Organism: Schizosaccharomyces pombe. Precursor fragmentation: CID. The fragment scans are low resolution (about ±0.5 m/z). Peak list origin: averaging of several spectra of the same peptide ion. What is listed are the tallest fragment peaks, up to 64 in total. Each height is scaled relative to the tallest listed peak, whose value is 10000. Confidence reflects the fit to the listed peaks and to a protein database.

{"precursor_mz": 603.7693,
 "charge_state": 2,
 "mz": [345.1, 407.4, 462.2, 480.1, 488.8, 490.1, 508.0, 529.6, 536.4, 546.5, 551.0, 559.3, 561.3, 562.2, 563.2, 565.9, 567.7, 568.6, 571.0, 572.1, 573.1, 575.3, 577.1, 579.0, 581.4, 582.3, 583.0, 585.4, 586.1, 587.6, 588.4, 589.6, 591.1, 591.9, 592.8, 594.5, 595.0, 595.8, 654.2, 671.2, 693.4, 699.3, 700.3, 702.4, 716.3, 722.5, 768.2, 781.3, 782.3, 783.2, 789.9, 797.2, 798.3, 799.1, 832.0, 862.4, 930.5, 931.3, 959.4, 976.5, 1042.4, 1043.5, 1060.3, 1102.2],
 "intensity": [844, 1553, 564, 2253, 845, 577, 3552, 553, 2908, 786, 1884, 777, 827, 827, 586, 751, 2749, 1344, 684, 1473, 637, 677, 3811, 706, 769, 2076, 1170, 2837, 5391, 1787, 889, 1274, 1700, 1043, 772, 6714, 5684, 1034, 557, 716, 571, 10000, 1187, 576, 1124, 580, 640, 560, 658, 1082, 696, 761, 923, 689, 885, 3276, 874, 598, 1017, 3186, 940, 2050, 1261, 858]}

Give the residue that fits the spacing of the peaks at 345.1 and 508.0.
A residue mass of 163.1, that of tyrosine (Y), matches the observed gap of 162.9.

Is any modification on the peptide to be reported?
No modification to report.

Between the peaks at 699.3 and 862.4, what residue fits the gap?
The separation is 163.1, consistent with tyrosine (Y) at residue mass 163.1.

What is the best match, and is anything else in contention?
* DDNYYEFLK 99%

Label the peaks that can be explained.
b3: 345.1
y3: 407.4
y7++: 488.8
b4-H2O: 490.1
b4: 508.0
y4: 536.4
y8++: 546.5
p-H2O++: 594.5
b5-NH3: 654.2
b5: 671.2
y5: 699.3
y5 isotope: 700.3
b6-H2O: 782.3
b6-NH3: 783.2
y6: 862.4
y7-NH3: 959.4
y7: 976.5
b8-H2O: 1042.4
b8-NH3: 1043.5
b8: 1060.3